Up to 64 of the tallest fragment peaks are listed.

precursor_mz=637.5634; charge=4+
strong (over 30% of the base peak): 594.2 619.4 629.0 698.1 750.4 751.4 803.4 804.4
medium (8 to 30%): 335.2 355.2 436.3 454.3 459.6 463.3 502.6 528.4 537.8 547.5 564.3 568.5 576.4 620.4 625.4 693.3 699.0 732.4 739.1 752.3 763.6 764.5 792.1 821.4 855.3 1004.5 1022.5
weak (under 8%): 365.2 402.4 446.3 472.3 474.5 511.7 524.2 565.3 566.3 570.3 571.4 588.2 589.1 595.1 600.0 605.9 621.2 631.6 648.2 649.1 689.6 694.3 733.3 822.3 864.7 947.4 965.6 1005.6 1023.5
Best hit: GRPVHVASQDFTVMGGSAGETQSTK
ID confidence: firm
Modified residues: none
Chemical formula: C106H171N33O38S
Precursor mass error: +2.4 ppm
Bonds covered: 9 of 24
Protein: Methylmalonyl-CoA carboxyltransferase (H641_04588, U1EZ43)
Position in protein: 95-119
Species: Cutibacterium granulosum
Specificity: one end was not made by the enzyme
Order not shown by the fragments: G1-V13, G16-S17, S23-K25
Ions assigned:
* 335.2 = y3+
* 446.3 = y4-NH3+
* 463.3 = y4+
* 528.4 = b15+++
* 564.3 = y5+
* 565.3 = y5+ isotope
* 619.4 = b19+++
* 693.3 = y6+
* 694.3 = y6+ isotope
* 698.1 = b13++
* 732.4 = y7-H2O+
* 750.4 = y7+
* 751.4 = y7+ isotope
* 763.6 = b14++
* 792.1 = b15++
* 803.4 = y8-H2O+
* 821.4 = y8+
* 822.3 = y8+ isotope
* 947.4 = y10-H2O+
* 965.6 = y10+
* 1004.5 = y11-H2O+
* 1022.5 = y11+

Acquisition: Species: Cutibacterium granulosum DSM 20700. Digestion enzyme: trypsin. The measurements used Orbitrap Fusion Lumos as the mass spectrometer and CID for fragmentation. Expect fragment mass errors of up to 0.5 m/z.